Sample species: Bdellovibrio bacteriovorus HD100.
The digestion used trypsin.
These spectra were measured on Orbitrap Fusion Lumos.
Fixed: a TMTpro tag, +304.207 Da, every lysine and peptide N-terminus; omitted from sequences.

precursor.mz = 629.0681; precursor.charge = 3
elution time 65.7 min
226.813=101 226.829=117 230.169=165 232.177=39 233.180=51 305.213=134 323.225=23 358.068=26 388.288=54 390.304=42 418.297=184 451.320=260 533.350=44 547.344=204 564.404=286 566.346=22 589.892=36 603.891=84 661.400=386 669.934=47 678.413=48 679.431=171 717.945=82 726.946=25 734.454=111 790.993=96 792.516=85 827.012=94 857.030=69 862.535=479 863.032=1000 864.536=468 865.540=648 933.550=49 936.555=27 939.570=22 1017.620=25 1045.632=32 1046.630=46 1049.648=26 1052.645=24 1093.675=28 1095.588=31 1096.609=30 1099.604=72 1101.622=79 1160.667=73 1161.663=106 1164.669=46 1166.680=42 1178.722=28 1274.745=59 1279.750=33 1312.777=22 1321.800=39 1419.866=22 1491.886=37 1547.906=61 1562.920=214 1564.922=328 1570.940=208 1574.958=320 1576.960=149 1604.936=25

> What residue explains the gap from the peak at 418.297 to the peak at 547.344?
The residue mass of glutamate (E) is 129.043, which matches the gap of 129.047.

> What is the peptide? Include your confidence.
1. LENKIDLK (prob. 0.99)

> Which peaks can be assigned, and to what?
whole tag at 305.21 | a1 at 390.30 | b1 at 418.30 | y1 at 451.32 | b2 at 547.34 | y2 at 564.40 | b5++ at 603.89 | b6++ at 661.40 | y6++ at 669.93 | y3 at 679.43 | b7++ at 717.95 | y7++ at 734.45 | y4 at 792.52 | b4 at 1093.68 | b6 at 1321.80